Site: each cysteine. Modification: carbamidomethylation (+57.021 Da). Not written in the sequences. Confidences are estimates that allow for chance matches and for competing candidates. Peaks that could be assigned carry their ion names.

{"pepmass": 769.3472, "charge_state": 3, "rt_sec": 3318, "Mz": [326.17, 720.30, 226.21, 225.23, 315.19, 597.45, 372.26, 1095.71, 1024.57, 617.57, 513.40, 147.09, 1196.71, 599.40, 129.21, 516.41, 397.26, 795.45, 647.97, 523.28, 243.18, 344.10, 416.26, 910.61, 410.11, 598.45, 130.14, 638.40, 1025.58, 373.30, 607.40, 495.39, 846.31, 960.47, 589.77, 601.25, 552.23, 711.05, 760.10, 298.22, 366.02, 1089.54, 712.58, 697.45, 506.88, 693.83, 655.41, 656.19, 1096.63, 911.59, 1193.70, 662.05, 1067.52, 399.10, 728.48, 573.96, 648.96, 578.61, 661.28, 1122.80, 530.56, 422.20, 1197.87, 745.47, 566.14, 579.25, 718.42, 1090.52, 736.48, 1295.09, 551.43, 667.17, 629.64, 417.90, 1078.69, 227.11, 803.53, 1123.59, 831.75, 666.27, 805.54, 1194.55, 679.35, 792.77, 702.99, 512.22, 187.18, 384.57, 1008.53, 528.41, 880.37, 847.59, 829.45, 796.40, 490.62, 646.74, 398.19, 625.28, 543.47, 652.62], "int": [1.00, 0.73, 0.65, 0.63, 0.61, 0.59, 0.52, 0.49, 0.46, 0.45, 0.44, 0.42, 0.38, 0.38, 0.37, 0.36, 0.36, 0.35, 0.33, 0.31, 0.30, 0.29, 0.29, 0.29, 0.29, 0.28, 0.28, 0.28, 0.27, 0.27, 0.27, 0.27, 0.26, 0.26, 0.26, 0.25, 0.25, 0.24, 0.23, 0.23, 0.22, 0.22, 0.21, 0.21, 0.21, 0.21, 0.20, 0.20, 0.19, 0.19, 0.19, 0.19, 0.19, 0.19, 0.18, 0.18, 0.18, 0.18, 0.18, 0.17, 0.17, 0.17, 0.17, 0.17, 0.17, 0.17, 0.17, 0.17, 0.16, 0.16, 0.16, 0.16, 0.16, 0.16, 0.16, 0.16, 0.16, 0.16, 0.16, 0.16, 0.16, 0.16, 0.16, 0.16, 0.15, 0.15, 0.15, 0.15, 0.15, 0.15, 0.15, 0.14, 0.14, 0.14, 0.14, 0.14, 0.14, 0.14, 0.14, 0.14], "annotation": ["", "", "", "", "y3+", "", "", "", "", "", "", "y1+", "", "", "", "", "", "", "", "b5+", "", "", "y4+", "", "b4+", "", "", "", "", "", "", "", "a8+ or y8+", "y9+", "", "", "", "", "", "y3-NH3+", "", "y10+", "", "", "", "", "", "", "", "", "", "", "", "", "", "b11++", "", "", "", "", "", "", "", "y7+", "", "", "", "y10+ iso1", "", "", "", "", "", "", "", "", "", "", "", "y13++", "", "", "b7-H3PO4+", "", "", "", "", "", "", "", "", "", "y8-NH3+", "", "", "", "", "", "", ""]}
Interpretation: SNAHLSS[+79.9663]PTNGAENTQSNTPAK
Estimated probability: 0.40
Other candidates: SNAHLS[+79.9663]SPTNGAENTQSNTPAK, probability 0.35; SNAHLSSPT[+79.9663]NGAENTQSNTPAK, probability 0.15
Neutral mass: 2305.020 Da

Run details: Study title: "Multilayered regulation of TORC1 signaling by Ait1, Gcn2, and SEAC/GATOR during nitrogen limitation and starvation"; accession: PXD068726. Taxonomy: Saccharomyces cerevisiae. Proteins reduced/alkylated (TCEP, iodoacetamide), digested with LysC then trypsin, C18 desalted, phosphopeptides enriched with Ti(IV)-IMAC (flow-through kept for total protein); label-free LC-MS/MS on Orbitrap Fusion Lumos. Proteins were proteolysed with trypsin. Acquisition instrument: Orbitrap Fusion Lumos. Fragment masses are of low resolution, good to about 0.5 m/z.